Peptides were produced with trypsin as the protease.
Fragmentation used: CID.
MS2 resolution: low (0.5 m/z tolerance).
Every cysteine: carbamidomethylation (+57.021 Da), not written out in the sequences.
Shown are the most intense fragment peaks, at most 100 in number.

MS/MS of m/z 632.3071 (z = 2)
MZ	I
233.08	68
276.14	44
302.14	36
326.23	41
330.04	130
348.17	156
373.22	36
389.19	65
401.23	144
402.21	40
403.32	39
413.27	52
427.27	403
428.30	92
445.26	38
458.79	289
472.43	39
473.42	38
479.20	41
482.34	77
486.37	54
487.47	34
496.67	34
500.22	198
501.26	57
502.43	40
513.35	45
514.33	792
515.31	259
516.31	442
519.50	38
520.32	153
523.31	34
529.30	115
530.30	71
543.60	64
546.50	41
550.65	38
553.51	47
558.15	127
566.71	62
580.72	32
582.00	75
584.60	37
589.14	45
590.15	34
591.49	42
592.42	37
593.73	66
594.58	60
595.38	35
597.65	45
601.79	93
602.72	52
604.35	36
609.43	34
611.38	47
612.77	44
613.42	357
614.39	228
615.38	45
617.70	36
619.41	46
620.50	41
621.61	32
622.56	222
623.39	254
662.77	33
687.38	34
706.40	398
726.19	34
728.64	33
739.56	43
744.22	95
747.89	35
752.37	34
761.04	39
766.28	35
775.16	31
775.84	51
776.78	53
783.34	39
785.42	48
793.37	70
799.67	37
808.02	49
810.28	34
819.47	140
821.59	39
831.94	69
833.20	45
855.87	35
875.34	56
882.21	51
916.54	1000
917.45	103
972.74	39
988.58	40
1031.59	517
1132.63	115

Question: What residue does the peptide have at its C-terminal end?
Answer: Arginine, symbol R.

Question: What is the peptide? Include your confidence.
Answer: MTDPIADMLTR [near certain]

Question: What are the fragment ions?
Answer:
233.08: b_2
276.14: y_2
330.04: b_3-H2O
348.17: b_3
389.19: y_3
401.23: y_7-H2O++
427.27: b_4-H2O
428.30: b_4-H2O isotope
445.26: b_4
458.79: y_8++
516.31: y_9++
520.32: y_4
611.38: b_6-H2O
623.39: parent-H2O++
706.40: y_6
744.22: b_7
819.47: y_7
875.34: b_8
916.54: y_8
917.45: y_8 isotope
988.58: b_9
1031.59: y_9
1132.63: y_10

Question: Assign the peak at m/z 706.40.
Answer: The peak at m/z 706.40 belongs to y_6, i.e. the last 6 residues (ADMLTR), charge 1+.

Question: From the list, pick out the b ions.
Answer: b2, b3, b4, b7, b8 and b9.

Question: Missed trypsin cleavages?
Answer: No missed cleavages.